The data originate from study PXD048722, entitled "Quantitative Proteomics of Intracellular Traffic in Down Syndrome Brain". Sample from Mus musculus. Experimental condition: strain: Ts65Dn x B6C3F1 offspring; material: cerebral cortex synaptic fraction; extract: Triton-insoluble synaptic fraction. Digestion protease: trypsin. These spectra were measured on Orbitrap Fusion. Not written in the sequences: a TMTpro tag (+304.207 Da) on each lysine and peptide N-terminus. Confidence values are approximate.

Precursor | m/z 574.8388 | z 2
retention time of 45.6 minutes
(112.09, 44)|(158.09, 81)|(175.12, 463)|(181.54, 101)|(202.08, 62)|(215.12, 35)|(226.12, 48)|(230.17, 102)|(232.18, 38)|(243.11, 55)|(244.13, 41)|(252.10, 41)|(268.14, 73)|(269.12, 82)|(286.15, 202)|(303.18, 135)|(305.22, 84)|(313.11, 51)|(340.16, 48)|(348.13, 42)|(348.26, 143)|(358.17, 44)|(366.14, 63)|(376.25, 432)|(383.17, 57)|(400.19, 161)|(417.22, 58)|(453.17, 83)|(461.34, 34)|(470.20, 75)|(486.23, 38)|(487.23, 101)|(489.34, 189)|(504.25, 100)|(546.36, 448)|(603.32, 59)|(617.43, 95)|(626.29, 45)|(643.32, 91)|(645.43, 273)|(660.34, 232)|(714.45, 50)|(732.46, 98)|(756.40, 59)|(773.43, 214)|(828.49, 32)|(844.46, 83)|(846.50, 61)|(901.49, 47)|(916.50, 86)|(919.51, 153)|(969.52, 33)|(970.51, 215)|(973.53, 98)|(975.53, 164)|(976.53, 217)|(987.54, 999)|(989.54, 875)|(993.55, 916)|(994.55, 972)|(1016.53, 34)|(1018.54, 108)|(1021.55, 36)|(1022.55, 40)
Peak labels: {"y1": 175.12, "y2": 303.18, "y3": 417.22, "y4": 504.25, "y5": 603.32, "y6": 660.34, "y7": 773.43, "b1": 376.25, "b2": 489.34, "b3": 546.36, "b4": 645.43, "b5": 732.46, "b6": 846.50, "y1-17": 158.09, "y2-17": 286.15, "y3-17": 400.19, "y4-17": 487.23, "y6-17": 643.32, "y7-17": 756.40, "b5-18": 714.45, "b6-18": 828.49, "a1": 348.26, "a2": 461.34, "a4": 617.43, "internal GVS-18": 226.12, "internal GVS": 244.13, "internal GVSN": 358.17, "imm R-17": 112.09, "cleaved tag": 305.22}
Ranking:
- AIGVSNQR (99%)
Calculated mass: 1147.6634 Da; Mass error: -0.3 ppm; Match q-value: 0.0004; Precursor neutral mass: 1147.663 Da; Residues the ladder does not order: none